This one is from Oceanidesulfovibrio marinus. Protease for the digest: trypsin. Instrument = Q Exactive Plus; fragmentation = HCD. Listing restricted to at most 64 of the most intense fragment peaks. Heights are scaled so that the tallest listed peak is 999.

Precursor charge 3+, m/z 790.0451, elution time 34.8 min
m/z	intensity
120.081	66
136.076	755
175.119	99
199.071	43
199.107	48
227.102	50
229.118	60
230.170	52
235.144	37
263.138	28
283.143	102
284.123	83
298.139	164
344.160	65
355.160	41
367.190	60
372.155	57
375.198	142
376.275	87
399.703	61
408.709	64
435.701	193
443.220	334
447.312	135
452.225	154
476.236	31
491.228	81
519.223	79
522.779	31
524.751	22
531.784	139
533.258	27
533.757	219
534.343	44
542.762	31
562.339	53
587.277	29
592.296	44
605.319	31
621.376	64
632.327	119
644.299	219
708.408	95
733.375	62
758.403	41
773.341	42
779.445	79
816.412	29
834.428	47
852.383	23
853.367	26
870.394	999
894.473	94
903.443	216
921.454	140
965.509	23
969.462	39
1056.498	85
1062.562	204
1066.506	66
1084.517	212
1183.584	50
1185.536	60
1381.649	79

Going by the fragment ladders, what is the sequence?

The neutral mass of the precursor (m/z 790.0451, 3+) is 2367.113 Da.

Here is the y series, read from the C-terminus and starting from water plus a proton (19.018):
y1 175.119: +156.101 = R
y3 375.198: +200.079 = a gap that could be A + E
y5 587.277: +212.079 = a gap that could be D + P
y6 644.299: +57.022 = G
y7 773.341: +129.042 = E
y8 870.394: +97.053 = P
y9 969.462: +99.068 = V
y10 1056.498: +87.036 = S
y11 1185.536: +129.038 = E
How far from the last y ion to MH+? 1182.58 = a gap of unknown composition

Stepping through the b ions from the N-terminus, beginning from a proton (1.007):
b2 476.236: +475.229 = a gap that could be D + M, after taking off the terminal +229.16
b3 533.258: +57.022 = G
b4 632.327: +99.069 = V
b5 733.375: +101.048 = T
b6 834.428: +101.053 = T
b7 921.454: +87.026 = S
b8 1084.517: +163.063 = Y
b9 1183.584: +99.067 = V

These steps get as far as [475.229]GVTTSYVESVPEG[212.079][200.079]R, leaving the gaps open.

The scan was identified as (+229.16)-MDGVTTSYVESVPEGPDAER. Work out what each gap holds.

(+229.16)-MD accounts for the 475.229 gap (calc. 475.230).
PD accounts for the 212.079 gap (calc. 212.080).
AE accounts for the 200.079 gap (calc. 200.080).
Total: 2367.110 Da calculated, 2367.113 Da from the precursor.

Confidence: 0.99
Fragment matches: imm Y = 136.076, y1 = 175.119, int PE-CO = 199.107, int PE = 227.102, int VE = 229.118, cleaved tag = 230.170, int YV-CO = 235.144, int YV = 263.138, int PEG = 284.123, y3 = 375.198, y8^2+ = 435.701, b2 = 476.236, b3 = 533.258, y5 = 587.277, b4 = 632.327, y6 = 644.299, b5 = 733.375, y7 = 773.341, b6-H2O = 816.412, b6 = 834.428, y8-H2O = 852.383, y8-NH3 = 853.367, y8 = 870.394, b7-H2O = 903.443, b7 = 921.454, y9 = 969.462, y10 = 1056.498, b8-H2O = 1066.506, b8 = 1084.517, b9 = 1183.584, y11 = 1185.536, b11-H2O = 1381.649